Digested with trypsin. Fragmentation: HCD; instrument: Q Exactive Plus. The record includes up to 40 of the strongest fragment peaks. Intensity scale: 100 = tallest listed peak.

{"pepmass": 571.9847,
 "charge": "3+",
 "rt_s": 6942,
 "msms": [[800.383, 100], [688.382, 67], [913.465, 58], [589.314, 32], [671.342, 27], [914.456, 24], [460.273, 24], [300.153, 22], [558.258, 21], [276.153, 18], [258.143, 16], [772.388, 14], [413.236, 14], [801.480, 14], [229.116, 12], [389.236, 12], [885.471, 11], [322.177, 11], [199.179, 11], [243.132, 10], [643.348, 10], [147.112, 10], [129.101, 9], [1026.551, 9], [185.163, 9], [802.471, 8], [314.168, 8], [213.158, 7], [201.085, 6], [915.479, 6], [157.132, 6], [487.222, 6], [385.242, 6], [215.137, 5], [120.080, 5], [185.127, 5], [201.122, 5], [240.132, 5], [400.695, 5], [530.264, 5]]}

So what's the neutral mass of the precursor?
Take the m/z, subtract 1.00728, multiply what remains by 3, and you get 1712.932 Da.

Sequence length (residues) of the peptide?
Residues: 15.

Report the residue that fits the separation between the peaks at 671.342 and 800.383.
The spacing of 129.041 matches glutamate (E), whose residue mass is 129.043.

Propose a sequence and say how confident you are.
SNREALELIVEAIEK, confident

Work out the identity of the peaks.
- y1, 147.112
- y2, 276.153
- y3, 389.236
- y4, 460.273
- y5, 589.314
- y6, 688.382
- b4, 487.222
- b5, 558.258
- b6, 671.342
- b7, 800.383
- b7++, 400.695
- b8, 913.465
- b9, 1026.551
- y1-H2O, 129.101
- y2-H2O, 258.143
- a5, 530.264
- a6, 643.348
- a7, 772.388
- a8, 885.471
- int. AL-CO, 157.132
- int. AL, 185.127
- int. IV-CO, 185.163
- int. EA, 201.085
- int. VE-CO, 201.122
- int. IV, 213.158
- int. LE-CO, 215.137
- int. VE, 229.116
- int. LE, 243.132
- int. VEA, 300.153
- int. EAL, 314.168
- int. IVEA, 413.236

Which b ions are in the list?
b4, b5, b6, b7, b8 and b9.

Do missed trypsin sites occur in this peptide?
Cleavage did not occur after R3; the total is 1.